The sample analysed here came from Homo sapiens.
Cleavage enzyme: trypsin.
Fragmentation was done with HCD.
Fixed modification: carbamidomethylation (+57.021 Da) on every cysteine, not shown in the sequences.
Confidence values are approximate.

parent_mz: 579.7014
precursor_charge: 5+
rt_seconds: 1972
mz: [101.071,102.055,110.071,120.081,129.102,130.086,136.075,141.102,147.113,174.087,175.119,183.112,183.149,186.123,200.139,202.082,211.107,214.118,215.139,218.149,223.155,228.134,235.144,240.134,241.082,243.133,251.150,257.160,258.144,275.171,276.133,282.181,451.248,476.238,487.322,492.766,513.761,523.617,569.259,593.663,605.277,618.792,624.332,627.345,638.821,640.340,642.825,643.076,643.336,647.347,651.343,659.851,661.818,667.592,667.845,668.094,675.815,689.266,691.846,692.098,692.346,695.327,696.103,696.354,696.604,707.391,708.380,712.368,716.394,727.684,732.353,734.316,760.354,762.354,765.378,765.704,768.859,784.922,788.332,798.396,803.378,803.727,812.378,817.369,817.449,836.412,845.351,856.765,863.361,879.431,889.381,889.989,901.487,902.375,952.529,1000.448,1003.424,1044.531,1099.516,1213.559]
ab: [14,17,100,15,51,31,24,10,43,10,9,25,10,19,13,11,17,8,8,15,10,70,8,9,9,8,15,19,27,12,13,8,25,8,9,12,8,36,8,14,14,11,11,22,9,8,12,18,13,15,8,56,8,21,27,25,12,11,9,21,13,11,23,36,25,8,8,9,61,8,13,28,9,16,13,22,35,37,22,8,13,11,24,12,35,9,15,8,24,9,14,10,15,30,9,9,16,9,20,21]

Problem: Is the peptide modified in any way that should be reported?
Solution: No modifications to list.

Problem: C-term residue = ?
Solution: Lysine, K.

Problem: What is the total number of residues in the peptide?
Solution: A total of 26 residues.

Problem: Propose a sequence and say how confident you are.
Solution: INVMNRGDDTPLHLAASHGHRDIVQK 99%

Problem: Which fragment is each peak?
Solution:
  110.071 Imm-H
  228.134 b2+
  716.394 y13++
  659.851 y12++
  129.102 y1-H2O+
  147.113 y1+
  784.922 y14++
  523.617 y14+++
  130.086 y1-NH3+
  258.144 y2-NH3+
  627.345 y17+++
  1213.559 b11+
  257.160 y2-H2O+
  211.107 b2-NH3+
  593.663 y16+++
  101.071 Imm-Q
  200.139 a2+
  732.353 b13++
  275.171 y2+
  624.332 y11++
  889.989 y16++
  952.529 y8+
  487.322 y4+
  707.391 y13-H2O++
  651.343 y12-NH3++
  856.765 y23+++

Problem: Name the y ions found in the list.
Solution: y1, y2, y4, y8, y11, y12, y13, y14, y16, y17 and y23.